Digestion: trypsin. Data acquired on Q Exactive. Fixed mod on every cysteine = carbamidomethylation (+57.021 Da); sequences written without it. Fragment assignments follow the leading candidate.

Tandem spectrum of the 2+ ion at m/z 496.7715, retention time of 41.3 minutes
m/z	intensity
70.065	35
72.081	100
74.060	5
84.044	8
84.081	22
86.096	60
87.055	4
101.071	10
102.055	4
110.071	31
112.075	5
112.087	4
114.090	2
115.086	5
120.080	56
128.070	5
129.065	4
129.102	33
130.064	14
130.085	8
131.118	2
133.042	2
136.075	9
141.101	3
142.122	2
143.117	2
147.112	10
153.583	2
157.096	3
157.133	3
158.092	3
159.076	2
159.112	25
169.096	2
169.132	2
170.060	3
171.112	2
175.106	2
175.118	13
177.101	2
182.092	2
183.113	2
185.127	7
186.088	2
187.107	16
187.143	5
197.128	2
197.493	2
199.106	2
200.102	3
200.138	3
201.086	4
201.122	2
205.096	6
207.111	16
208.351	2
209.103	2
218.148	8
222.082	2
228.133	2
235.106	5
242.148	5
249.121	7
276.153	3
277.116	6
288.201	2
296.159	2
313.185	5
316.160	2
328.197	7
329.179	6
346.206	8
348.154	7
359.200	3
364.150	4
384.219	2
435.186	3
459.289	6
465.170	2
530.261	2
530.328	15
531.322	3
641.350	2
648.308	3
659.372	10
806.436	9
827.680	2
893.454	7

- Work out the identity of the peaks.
  y1 +K at 147.112, y2 +A at 218.148, y3 +Q at 346.206, y4 +L at 459.289, y5 +A at 530.328, y6 +E at 659.372, y7 +F at 806.436, b2 +VS at 187.107, y1-18 at 129.102, y1-17 at 130.085, y2-18 at 200.138, y2-17 at 201.122, y3-18 at 328.197, y3-17 at 329.179, y6-18 at 641.350, b2-18 at 169.096, b3-18 at 316.160, a2 at 159.112, int AL-28 at 157.133, int AL at 185.127, int QA at 200.102, int EA at 201.086, int SF-28 at 207.111, int SF at 235.106, int LQ at 242.148, int FE-28 at 249.121, int FE at 277.116, int ALQ at 313.185, int FEA at 348.154, int SFE at 364.150, int ALQA at 384.219, int SFEA at 435.186, immonium V at 72.081, immonium E-18 at 84.044, immonium K-17 at 84.081, immonium L/I at 86.096, immonium Q at 101.071, immonium E at 102.055, immonium F at 120.080

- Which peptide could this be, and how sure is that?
  VSFEALQAK
Match confidence: 99%
Other candidates: none close

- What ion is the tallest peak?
  m/z 72.081 is labelled immonium V, which refers to the immonium ion of valine.

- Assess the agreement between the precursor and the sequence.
  Using the theoretical m/z of 496.7742, one obtains an error of -5.4 ppm.